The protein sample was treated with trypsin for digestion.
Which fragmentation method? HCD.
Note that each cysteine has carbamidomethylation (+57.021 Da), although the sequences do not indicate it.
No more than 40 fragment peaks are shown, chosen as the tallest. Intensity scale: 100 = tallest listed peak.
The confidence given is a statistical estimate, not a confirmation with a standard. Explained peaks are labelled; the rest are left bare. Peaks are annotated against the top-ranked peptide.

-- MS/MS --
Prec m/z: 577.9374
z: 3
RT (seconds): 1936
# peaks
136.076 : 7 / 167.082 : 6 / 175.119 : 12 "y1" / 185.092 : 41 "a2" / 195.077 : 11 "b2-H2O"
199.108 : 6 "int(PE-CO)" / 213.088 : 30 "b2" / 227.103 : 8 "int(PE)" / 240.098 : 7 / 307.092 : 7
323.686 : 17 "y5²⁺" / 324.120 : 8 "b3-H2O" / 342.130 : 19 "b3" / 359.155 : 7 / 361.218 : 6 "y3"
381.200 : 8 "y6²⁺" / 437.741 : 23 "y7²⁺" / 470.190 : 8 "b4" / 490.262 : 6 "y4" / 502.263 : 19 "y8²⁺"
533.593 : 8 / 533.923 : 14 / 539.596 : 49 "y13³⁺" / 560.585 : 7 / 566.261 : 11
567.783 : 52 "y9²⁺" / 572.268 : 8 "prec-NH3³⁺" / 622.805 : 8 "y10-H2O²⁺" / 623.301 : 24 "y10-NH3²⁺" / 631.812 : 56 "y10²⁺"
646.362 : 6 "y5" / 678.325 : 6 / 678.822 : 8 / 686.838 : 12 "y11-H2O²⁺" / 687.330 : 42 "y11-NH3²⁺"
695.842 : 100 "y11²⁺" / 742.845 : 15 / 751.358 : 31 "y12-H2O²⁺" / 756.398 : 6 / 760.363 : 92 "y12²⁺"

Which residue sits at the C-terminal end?
The residue is arginine (R).

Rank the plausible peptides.
DPEQQMELN[+0.9840]RESVR
Reliability: 99%